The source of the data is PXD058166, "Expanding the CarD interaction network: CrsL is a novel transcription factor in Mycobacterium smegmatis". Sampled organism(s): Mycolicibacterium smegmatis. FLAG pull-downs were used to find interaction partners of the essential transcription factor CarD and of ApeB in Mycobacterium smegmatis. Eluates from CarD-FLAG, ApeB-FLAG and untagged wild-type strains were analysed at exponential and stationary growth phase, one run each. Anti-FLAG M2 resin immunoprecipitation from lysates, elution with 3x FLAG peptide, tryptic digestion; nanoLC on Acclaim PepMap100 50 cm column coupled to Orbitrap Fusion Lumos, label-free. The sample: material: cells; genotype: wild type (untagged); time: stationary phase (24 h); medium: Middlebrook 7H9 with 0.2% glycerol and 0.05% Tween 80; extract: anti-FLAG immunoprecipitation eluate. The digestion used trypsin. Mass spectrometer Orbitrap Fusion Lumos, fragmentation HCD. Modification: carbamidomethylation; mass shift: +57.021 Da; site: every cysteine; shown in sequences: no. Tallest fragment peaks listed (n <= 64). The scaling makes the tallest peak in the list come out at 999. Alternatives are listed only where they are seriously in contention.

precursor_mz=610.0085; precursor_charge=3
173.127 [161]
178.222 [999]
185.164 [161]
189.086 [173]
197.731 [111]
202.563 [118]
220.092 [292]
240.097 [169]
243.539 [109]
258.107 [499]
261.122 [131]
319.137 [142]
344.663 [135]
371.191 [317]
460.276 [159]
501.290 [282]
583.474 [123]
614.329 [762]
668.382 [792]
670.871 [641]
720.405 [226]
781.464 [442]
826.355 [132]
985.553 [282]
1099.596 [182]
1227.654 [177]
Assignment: STSLVIGANGFLGSHVLR [90%]
Mods: none | Calculated mass: 1827.0003 Da | Mass error: +1.9 ppm | Matched intensity: 60% | Bond coverage: 8 of 17 | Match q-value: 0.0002 | Neutral mass: 1827.004 Da | Order not fixed by the main ion series: S1-T2, S3-L4, G7-A8, G10-F11, G13-R18
Fragment matches: b2 at 189.086, b3-H2O at 258.107, int. NGF at 319.137, b4-H2O at 371.191, y12^2 at 614.329, y6 at 668.382, y13^2 at 670.871, y14^2 at 720.405, y7 at 781.464, y9 at 985.553, y10 at 1099.596, y12 at 1227.654